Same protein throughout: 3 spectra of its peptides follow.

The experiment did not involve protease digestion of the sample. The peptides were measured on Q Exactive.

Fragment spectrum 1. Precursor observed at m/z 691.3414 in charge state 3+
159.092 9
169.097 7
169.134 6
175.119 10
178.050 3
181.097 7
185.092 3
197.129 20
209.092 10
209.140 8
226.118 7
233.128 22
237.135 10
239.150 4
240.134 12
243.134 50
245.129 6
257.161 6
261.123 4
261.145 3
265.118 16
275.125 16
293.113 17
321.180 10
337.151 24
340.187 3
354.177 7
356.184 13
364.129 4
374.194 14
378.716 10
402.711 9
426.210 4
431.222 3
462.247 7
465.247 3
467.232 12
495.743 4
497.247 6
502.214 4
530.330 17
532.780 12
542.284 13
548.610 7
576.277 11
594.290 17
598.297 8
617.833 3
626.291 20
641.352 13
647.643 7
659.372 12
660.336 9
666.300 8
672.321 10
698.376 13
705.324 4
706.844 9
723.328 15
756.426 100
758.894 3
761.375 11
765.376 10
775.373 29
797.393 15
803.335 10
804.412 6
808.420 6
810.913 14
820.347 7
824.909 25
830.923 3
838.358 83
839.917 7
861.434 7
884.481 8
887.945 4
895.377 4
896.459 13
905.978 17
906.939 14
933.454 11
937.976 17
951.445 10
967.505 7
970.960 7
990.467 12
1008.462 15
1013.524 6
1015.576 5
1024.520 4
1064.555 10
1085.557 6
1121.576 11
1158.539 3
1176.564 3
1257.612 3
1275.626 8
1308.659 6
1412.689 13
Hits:
1) [Gln->pyro-Glu]-QPQKEEDLGPAVHHVYEL (confidence 0.99)
Matched peaks: internal PA 169.097, a2 181.097, b2 209.092, internal VH-CO 209.140, internal PQ 226.118, b4 2+ 233.128, internal VH 237.135, y2-H2O 243.134, internal QK 257.161, y2 261.145, internal YE-CO 265.118, internal HH 275.125, internal YE 293.113, b3 337.151, internal VHH 374.194, b4 465.247, internal KEED 502.214, y9 2+ 532.780, internal PAVHH 542.284, b5-H2O 576.277, b5 594.290, y11 2+ 617.833, internal PAVHHV 641.352, y5 660.336, b6-H2O 705.324, b13 2+ 706.844, b6 723.328, b14 2+ 775.373, y6 797.393, b7-H2O 820.347, b15 2+ 824.909, b7 838.358, y7 896.459, b8 951.445, y8 967.505, b17 2+ 970.960, b9 1008.462, y9 1064.555, y10 1121.576, b11-H2O 1158.539, b11 1176.564, b12-H2O 1257.612, b12 1275.626, b13 1412.689

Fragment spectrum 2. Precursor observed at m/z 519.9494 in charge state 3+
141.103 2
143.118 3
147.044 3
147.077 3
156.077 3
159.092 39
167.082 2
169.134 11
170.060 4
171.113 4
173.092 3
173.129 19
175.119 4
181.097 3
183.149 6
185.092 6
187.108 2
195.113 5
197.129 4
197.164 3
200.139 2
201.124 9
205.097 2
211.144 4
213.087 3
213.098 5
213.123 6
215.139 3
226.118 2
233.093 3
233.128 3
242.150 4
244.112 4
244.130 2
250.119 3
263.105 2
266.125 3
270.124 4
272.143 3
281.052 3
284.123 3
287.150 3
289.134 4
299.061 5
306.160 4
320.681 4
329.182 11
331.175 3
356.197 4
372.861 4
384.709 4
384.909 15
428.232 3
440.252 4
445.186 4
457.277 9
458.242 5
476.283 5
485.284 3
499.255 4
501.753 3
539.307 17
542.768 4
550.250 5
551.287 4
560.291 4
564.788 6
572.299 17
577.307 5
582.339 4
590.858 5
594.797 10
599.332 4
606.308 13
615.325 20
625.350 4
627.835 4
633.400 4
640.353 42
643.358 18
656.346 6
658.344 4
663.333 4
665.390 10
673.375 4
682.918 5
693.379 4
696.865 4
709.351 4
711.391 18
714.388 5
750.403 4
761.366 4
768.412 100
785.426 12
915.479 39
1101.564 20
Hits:
1) KSLQWFGATVRAHG (confidence 0.99)
Matched peaks: W immonium 159.092, internal AT 173.092, internal SL-CO 173.129, internal SL 201.124, internal FG 205.097, y2 213.098, internal LQ 242.150, y3-H2O 266.125, y6 2+ 320.681, internal SLQ 329.182, y7 2+ 356.197, y8 2+ 384.709, internal LQW 428.232, b4-NH3 440.252, b4 457.277, y9 2+ 458.242, b9-NH3 2+ 501.753, y5 539.307, y10-NH3 2+ 542.768, y10 2+ 551.287, y11-H2O 2+ 606.308, b5-H2O 625.350, y6 640.353, b5 643.358, b12 2+ 673.375, y7-H2O 693.379, y7 711.391, y8-H2O 750.403, y8 768.412, y9 915.479, y10 1101.564

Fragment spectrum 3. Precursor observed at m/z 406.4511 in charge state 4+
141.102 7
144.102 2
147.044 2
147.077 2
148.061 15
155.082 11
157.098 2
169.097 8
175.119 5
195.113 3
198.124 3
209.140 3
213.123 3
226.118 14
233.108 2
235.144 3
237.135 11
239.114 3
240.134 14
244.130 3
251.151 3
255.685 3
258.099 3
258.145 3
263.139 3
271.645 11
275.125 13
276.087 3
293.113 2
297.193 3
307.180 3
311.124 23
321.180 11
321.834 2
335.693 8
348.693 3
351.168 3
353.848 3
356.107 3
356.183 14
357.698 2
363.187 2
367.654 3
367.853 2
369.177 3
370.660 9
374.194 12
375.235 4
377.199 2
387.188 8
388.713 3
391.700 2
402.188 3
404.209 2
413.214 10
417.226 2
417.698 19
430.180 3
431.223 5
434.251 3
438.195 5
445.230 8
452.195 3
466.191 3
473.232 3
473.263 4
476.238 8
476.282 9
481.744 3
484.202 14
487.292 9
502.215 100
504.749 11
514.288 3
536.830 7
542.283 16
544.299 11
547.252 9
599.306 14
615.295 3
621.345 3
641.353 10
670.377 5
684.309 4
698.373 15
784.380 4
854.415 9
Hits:
1) KEEDLGPAVHHVYE (confidence 0.99)
Matched peaks: y1 148.061, internal GPA 226.118, b2-H2O 240.134, b2 258.145, y2-H2O 293.113, y2 311.124, b3-H2O 369.177, internal VHH 374.194, b3 387.188, internal AVHH 445.230, internal VHHV 473.263, y8 2+ 476.238, b4-H2O 484.202, b4 502.215, y9 2+ 504.749, internal PAVHH 542.283, y4 547.252, b5 615.295, internal PAVHHV 641.353, y5 684.309, y7 854.415

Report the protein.
Integrin alpha-5 (Itga5, P11688, Mus musculus).

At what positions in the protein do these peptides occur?
KSLQWFGATVRAHG (140-153), QPQKEEDLGPAVHHVYEL (818-835), KEEDLGPAVHHVYE (821-834).

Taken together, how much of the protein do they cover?
3%, that is 32 of 1053 residues.